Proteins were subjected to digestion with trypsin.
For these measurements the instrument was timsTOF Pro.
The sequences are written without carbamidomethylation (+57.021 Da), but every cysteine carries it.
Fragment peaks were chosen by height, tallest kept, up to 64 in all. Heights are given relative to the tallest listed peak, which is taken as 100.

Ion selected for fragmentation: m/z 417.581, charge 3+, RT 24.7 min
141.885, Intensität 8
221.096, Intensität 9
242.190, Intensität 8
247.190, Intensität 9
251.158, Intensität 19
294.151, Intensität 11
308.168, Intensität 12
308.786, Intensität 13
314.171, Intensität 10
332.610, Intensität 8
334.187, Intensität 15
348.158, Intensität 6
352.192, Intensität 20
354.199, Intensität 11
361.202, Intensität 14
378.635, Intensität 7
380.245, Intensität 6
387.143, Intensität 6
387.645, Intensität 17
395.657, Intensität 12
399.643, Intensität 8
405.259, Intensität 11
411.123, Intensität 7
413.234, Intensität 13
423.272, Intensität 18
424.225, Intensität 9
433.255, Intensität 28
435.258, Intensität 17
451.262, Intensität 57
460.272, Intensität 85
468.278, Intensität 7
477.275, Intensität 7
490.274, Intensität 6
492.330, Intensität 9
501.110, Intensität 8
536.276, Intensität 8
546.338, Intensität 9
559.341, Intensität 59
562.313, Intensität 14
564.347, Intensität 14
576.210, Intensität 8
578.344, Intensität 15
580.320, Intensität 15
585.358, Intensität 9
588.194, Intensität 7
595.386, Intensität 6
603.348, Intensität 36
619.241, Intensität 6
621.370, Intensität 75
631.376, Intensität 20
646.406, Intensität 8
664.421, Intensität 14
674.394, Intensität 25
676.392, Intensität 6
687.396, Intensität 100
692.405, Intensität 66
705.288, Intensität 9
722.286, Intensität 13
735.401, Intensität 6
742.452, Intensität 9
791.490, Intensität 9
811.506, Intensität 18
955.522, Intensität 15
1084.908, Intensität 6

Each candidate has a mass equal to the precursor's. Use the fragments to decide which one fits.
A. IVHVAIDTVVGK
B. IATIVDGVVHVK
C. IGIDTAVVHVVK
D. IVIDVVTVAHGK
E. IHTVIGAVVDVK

Choose E, IHTVIGAVVDVK. Matched b and y ions: 0 for A, 0 for B, 0 for C, 0 for D and 9 for E.

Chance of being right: 0.98
Fragment assignments: int(VVD) at 314.17; b3-H2O at 334.19; b3 at 352.19; y3 at 361.20; int(VVDV) at 413.23; b4-H2O at 433.26; b4 at 451.26; y4 at 460.27; b5-H2O at 546.34; y5 at 559.34; b5 at 564.35; b6-H2O at 603.35; b6 at 621.37; b7-H2O at 674.39; y7 at 687.40; b7 at 692.41